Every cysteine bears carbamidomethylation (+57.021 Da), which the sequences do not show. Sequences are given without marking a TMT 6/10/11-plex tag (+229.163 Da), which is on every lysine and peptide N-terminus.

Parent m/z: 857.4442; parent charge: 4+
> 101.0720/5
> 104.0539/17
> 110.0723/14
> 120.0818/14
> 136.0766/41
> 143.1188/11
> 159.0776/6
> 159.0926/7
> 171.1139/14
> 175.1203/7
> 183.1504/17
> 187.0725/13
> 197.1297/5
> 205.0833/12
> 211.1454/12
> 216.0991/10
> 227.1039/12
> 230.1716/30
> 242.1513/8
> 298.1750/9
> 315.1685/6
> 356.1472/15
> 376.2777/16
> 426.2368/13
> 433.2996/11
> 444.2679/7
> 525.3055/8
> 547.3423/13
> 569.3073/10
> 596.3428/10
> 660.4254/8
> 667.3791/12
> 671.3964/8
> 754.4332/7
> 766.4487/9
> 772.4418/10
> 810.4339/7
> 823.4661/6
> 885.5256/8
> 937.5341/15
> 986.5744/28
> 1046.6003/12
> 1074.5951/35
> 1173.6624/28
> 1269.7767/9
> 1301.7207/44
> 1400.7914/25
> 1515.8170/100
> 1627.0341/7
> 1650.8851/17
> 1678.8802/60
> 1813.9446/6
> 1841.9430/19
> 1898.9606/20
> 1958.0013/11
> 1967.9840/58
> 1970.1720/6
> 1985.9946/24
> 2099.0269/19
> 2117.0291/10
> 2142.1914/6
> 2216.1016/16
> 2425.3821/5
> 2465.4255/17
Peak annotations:
y2 +DA	205.0833
b4	596.3428
b7 +LLD	937.5341
b8 +H	1074.5951
b9 +V	1173.6624
b10 +Q	1301.7207
b11 +V	1400.7914
b12 +D	1515.8170
b13 +Y	1678.8802
b14 +Y	1841.9430
b15 +G	1898.9606
b16 +S	1985.9946
b17 +M	2117.0291
b18 +V	2216.1016
y2-H2O	187.0725
b16-H2O	1967.9840
b17-H2O	2099.0269
a8	1046.6003
a13	1650.8851
a14	1813.9446
a16	1958.0013
GL-CO internal	143.1188
TG internal	159.0776
GL internal	171.1139
PI-CO internal	183.1504
VP internal	197.1297
PI internal	211.1454
SQ internal	216.0991
VAA internal	242.1513
PIS internal	298.1750
SQV internal	315.1685
PISQ internal	426.2368
PISQV internal	525.3055
Imm-Q	101.0720
Imm-M	104.0539
Imm-H	110.0723
Imm-Y	136.0766
whole tag	230.1716
Peptide candidates: {"AHTGLLDHVQVDYYGSMVPISQVAAVGLADA": "90%"}
Chemical formula: C150[13C]4H241N38[15N]O47S | Error: -0.4 ppm | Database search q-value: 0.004 | Protein match: Ribosome-recycling factor (frr, Q0KA19) | Position in protein: 33-63 | Organism: Cupriavidus necator | Termini: one end was not made by the enzyme

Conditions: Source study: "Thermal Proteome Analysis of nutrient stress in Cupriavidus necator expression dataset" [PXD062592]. Material from Cupriavidus necator H16 was analysed. Recorded for this sample: strain: H16; material: cells. The peptides come from proteins digested with trypsin. Data were collected on Q Exactive. Fragment m/z values are singly charged equivalents where a charge could be assigned, and as recorded otherwise.